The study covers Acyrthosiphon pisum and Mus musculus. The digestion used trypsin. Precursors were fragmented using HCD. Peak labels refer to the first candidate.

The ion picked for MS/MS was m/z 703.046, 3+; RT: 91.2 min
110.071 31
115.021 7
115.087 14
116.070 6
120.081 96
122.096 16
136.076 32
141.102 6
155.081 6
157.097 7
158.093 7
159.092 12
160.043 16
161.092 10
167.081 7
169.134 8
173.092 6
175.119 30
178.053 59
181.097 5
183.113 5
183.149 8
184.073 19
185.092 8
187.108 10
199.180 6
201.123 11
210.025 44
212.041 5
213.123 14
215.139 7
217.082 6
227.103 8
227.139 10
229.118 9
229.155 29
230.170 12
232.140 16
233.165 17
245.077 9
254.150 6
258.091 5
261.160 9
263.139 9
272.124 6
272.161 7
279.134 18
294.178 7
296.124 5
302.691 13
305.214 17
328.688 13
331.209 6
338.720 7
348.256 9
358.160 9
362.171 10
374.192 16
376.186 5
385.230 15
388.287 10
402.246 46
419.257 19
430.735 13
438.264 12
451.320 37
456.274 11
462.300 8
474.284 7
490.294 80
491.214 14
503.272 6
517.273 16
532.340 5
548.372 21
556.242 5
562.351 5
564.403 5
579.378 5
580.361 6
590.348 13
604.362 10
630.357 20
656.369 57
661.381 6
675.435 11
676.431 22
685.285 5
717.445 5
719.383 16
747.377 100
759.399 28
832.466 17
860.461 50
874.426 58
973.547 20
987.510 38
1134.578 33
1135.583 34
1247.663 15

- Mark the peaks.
  175.119 [y1], 232.140 [y2], 331.209 [y3], 402.246 [y4], 517.273 [y5], 630.357 [y6], 759.399 [y7], 874.426 [y8], 987.510 [y9], 1134.578 [y10], 1247.663 [y11], 419.257 [b1], 490.294 [b2], 747.377 [b4], 860.461 [b5], 973.547 [b6], 158.093 [y1-NH3], 462.300 [a2], 719.383 [a4], 832.466 [a5], 358.160 [IDE internal], 376.186 [FID internal], 120.081 [F immonium], 305.214 [cleaved tag], 1135.583 [y10 iso1]

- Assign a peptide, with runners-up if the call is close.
  [TMTpro]-NAPC[Carbamidomethyl]ILFIDEIDAVGR (confidence 0.99)